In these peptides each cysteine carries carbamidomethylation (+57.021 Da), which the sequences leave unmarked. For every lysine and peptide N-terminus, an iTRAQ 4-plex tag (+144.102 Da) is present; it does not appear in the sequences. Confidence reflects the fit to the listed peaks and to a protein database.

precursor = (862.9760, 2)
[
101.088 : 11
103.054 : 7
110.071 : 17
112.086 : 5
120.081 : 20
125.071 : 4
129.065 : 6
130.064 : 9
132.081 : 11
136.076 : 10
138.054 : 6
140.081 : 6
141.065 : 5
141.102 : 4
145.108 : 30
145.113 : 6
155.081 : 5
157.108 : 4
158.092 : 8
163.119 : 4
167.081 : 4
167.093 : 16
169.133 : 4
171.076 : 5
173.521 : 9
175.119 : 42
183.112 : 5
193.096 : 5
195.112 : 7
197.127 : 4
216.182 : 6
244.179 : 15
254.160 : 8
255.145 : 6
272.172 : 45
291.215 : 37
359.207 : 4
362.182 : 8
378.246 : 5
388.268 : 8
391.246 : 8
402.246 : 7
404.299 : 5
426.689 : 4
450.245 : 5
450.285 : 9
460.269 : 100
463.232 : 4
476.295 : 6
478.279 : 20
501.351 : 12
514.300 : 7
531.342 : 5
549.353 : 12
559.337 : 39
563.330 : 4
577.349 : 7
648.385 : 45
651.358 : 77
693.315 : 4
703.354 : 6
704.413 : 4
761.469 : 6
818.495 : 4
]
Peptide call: VFSVAITPDHLEPR (near certain, 99%)
Elemental formula: C76[13C]3H125N20[15N]O22
Share of listed intensity explained: 65%
Cleavages seen: 10 of 13
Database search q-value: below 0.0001
Protein match: Collagen alpha-1(VI) chain (COL6A1, P12109)
Residues: 186-199
Protein's organism: Homo sapiens
Neutral mass: 1723.937 Da
Ions assigned: 460.269 [b_3-H2O], 651.358 [y_5], 648.385 [b_5], 272.172 [y_2], 175.119 [y_1], 559.337 [b_4-H2O], 145.108 [tag ion], 478.279 [b_3], 120.081 [imm. F], 110.071 [imm. H], 244.179 [b_1], 549.353 [a_4], 450.285 [a_3], 158.092 [y_1-NH3], 391.246 [b_2], 254.160 [y_2-H2O], 577.349 [b_4], 514.300 [y_4], 255.145 [y_2-NH3], 761.469 [b_6], 216.182 [a_1], 112.086 [imm. R-NH3], 157.108 [y_1-H2O], 463.232 [PDHL internal]

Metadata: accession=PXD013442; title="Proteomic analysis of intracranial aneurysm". This sample is of Homo sapiens origin. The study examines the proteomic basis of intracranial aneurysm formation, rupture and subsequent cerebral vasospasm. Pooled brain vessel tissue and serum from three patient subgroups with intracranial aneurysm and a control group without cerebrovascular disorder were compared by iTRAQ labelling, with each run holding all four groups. Pooled tissue disrupted in liquid nitrogen, lysed in 0.5% SDS/100 mM TEAB, BCA assay; serum pooled and depleted with MARS-14 column; iTRAQ labelling; LC-MS/MS on LTQ Orbitrap. Experimental condition: material: brain vessel tissue; groups in itraq mix: control and three intracranial aneurysm subgroups (pooled). Cleavage enzyme: trypsin. MS/MS on LTQ Orbitrap, fragmentation by HCD.